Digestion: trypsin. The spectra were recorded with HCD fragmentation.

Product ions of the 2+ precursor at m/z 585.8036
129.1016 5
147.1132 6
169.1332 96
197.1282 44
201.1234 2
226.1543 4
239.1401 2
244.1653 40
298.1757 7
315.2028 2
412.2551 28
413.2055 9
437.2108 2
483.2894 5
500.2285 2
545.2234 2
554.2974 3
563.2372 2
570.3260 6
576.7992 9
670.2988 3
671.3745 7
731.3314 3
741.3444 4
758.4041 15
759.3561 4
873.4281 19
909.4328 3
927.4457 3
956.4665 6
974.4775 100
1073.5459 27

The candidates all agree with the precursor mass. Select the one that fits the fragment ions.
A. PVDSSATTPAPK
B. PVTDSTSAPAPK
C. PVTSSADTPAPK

Answer: B, PVTDSTSAPAPK.

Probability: 99%
Peak assignments: y1-H2O 129.10 | y1 147.11 | a2 169.13 | b2 197.13 | VT internal 201.12 | y2-H2O 226.15 | y2 244.17 | b3 298.18 | y3 315.20 | y4 412.26 | b4 413.21 | y9++ 437.21 | y5 483.29 | b5 500.23 | y6 570.33 | parent-H2O++ 576.80 | b7-H2O 670.30 | y7 671.37 | b8-H2O 741.34 | y8 758.40 | b8 759.36 | y9 873.43 | b10-H2O 909.43 | b10 927.45 | y10-H2O 956.47 | y10 974.48 | y11 1073.55